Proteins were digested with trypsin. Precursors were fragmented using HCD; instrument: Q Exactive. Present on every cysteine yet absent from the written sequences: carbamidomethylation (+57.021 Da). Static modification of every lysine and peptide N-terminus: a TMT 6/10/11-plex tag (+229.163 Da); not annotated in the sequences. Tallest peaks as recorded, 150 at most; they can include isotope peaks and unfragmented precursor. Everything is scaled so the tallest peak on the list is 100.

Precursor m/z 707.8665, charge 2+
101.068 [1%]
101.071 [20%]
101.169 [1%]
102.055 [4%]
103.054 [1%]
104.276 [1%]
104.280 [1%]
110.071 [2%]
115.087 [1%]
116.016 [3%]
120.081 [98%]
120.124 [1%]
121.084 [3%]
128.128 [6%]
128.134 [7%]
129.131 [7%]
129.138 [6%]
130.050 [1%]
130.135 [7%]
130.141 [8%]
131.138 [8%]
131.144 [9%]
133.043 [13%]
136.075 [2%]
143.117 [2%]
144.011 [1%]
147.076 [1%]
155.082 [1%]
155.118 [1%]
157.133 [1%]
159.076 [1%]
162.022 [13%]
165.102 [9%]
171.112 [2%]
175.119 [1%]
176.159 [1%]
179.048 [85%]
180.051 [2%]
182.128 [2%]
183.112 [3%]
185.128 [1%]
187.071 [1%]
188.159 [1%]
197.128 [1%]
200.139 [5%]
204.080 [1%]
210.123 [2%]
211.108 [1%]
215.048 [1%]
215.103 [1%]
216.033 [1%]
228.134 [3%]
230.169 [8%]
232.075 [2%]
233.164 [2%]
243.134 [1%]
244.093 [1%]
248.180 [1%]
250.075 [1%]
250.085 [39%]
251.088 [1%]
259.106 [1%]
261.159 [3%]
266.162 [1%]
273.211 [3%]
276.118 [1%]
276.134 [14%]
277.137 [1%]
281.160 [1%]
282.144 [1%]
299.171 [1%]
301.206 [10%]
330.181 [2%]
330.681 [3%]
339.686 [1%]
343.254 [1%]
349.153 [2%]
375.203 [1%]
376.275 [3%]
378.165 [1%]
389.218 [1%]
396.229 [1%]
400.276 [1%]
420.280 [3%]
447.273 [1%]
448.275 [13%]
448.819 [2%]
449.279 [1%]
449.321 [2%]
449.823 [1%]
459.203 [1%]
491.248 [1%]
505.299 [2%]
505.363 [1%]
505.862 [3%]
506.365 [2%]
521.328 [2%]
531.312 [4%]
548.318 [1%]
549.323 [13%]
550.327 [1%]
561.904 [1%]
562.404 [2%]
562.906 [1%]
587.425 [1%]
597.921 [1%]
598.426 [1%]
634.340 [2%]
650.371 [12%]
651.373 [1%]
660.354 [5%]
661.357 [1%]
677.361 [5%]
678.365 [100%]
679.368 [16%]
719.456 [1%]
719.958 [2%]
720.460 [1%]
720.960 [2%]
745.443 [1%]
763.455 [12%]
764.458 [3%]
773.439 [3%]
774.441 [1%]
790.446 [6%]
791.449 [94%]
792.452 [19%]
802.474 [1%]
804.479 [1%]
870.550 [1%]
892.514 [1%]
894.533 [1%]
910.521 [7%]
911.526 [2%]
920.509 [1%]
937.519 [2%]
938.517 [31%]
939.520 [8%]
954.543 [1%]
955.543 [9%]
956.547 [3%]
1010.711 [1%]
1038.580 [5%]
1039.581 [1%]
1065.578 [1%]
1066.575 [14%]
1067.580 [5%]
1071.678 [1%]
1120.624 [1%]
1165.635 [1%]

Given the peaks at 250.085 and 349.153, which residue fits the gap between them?
Peak-to-peak difference 99.068; matches valine (V), residue mass 99.068.

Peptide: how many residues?
Number of residues: 10.

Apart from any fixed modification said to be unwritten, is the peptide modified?
No modification to report.

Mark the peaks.
179.048 (y1 +C), 250.085 (y2 +A), 349.153 (y3 +V), 301.206 (b1 +A), 448.275 (b2 +F), 549.323 (b3 +T), 678.365 (b4 +E), 791.449 (b5 +L), 938.517 (b6 +F), 1066.575 (b7 +Q), 1165.635 (b8 +V), 232.075 (y2-H2O), 459.203 (y4-H2O), 531.312 (b3-H2O), 660.354 (b4-H2O), 773.439 (b5-H2O), 920.509 (b6-H2O), 273.211 (a1), 420.280 (a2), 521.328 (a3), 650.371 (a4), 763.455 (a5), 910.521 (a6), 1038.580 (a7), 143.117 (int VA-CO), 171.112 (int VA), 200.139 (int QV-CO), 228.134 (int QV), 233.164 (int LF-CO), 243.134 (int EL), 261.159 (int LF), 276.134 (int FQ), 299.171 (int QVA), 375.203 (int FQV), 378.165 (int FTE), 389.218 (int LFQ), 491.248 (int FTEL), 101.071 (imm Q), 102.055 (imm E), 120.081 (imm F), 133.043 (imm C(cam)), 230.169 (intact tag), 128.128 (tag reporter), 128.134 (tag reporter), 129.131 (tag reporter), 129.138 (tag reporter), 130.135 (tag reporter), 130.141 (tag reporter), 131.138 (tag reporter), 131.144 (tag reporter), 121.084 (imm F isotope), 180.051 (y1 isotope), 251.088 (y2 isotope), 277.137 (int FQ isotope), 449.279 (b2 isotope), 550.327 (b3 isotope), 651.373 (a4 isotope), 661.357 (b4-H2O isotope), 679.368 (b4 isotope), 764.458 (a5 isotope), 774.441 (b5-H2O isotope), 792.452 (b5 isotope), 911.526 (a6 isotope), 939.520 (b6 isotope), 1039.581 (a7 isotope), 1067.580 (b7 isotope)

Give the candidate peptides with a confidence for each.
AFTELFQVAC
Confidence: 99%

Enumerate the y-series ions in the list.
y1, y2 and y3.

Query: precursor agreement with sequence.
The error is +1.4 ppm, given a calculated m/z of 707.8655.

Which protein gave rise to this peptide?
Tubulin--tyrosine ligase-like protein 12 (TTLL12, Q14166), residues 554 to 563.